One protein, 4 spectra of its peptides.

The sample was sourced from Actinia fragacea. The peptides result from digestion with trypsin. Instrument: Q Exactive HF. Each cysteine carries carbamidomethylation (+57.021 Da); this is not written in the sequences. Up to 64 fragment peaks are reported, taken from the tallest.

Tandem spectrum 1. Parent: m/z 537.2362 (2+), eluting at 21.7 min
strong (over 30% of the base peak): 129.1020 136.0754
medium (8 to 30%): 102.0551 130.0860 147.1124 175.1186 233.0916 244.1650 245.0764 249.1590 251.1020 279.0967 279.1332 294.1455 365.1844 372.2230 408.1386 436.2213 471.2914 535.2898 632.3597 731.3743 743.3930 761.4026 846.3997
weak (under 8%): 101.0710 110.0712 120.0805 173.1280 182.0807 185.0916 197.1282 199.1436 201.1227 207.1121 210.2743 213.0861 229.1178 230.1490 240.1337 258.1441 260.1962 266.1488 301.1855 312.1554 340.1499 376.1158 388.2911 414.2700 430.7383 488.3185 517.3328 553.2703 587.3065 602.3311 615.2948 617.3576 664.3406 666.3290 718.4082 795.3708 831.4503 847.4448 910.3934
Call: YDEMVAAM(ox)K
Probability correct: 99%
Could also be: -
Matched peaks: 102.06 imm E, 129.10 y1-H2O, 130.09 y1-NH3, 136.08 imm Y, 147.11 y1, 230.15 y2-CH4SO, 245.08 int(DE), 251.10 a2, 279.10 b2, 294.15 y2, 301.19 y3-CH4SO, 365.18 y3, 372.22 y4-CH4SO, 376.12 int(DEM), 408.14 b3, 436.22 y4, 471.29 y5-CH4SO, 535.29 y5, 602.33 y6-CH4SO, 666.33 y6, 731.37 y7-CH4SO, 795.37 y7, 846.40 y8-CH4SO, 910.39 y8

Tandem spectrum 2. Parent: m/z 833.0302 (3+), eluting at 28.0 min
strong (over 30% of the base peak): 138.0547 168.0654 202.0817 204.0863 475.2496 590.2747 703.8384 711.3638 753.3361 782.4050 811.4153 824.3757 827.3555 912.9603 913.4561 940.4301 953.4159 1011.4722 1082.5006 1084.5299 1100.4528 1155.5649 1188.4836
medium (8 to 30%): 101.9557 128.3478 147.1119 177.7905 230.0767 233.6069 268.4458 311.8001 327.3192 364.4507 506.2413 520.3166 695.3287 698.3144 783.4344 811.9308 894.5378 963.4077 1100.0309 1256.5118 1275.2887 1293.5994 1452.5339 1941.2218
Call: NDPKNEEIAANNSM(ox)EAYDEAQK
Probability correct: 99%
Could also be: -
Matched peaks: 147.11 y1, 202.08 a2, 230.08 b2, 475.25 y4, 506.24 b9²⁺, 590.27 y5, 698.31 b6, 711.36 int(PKNEEI), 753.34 y6, 824.38 y7, 827.36 b7, 940.43 b8, 953.42 y8, 1011.47 b9, 1082.50 b10, 1100.45 y9

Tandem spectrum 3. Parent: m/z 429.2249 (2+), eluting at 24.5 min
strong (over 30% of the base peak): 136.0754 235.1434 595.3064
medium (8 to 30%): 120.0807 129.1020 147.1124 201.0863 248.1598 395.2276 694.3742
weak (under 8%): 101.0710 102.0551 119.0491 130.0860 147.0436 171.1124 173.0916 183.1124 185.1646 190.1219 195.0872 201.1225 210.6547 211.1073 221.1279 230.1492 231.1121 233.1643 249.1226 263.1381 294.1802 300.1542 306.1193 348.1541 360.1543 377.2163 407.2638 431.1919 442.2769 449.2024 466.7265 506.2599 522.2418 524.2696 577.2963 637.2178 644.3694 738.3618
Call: YVAEFTK
Probability correct: 99%
Could also be: -
Matched peaks: 102.06 imm E, 120.08 imm F, 129.10 y1-H2O, 130.09 y1-NH3, 136.08 imm Y, 147.11 y1, 171.11 int(VA), 173.09 int(AE-CO), 201.09 int(AE), 221.13 int(FT-CO), 230.15 y2-H2O, 231.11 int(FT-H2O), 235.14 a2, 248.16 y2, 249.12 int(FT), 263.14 b2, 300.15 int(VAE), 348.15 int(AEF), 377.22 y3-H2O, 395.23 y3, 449.20 int(AEFT), 506.26 y4-H2O, 524.27 y4, 577.30 y5-H2O, 595.31 y5, 694.37 y6

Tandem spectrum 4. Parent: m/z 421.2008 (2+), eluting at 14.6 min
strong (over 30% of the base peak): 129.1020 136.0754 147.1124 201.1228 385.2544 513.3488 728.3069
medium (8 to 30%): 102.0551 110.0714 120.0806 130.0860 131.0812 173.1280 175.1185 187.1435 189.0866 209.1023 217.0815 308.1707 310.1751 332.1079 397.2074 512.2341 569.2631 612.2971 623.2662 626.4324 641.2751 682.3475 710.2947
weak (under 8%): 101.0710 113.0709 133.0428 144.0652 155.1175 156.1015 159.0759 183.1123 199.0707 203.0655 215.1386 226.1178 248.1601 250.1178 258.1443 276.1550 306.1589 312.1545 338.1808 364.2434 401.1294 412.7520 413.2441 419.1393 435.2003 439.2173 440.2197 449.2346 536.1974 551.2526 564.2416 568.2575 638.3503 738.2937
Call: LSEDSYK
Probability correct: 99%
Could also be: -
Matched peaks: 102.06 imm E, 129.10 y1-H2O, 130.09 y1-NH3, 136.08 imm Y, 147.11 y1, 173.13 a2, 183.11 b2-H2O, 189.09 int(SE-CO), 199.07 int(SE-H2O), 201.12 b2, 203.07 int(DS), 217.08 int(SE), 310.18 y2, 312.15 b3-H2O, 332.11 int(SED), 397.21 y3, 419.14 int(SEDS), 512.23 y4, 623.27 y5-H2O, 641.28 y5, 710.29 y6-H2O, 728.31 y6

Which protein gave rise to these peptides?
14-3-3-like protein (LOC116304787, A0A6P8IWK4, Actinia tenebrosa).

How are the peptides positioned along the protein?
YDEMVAAMK (20-28), YVAEFTK (132-138), NDPKNEEIAANNSMEAYDEAQK (139-160), LSEDSYK (212-218).

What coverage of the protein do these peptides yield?
45 of 260 residues (17%).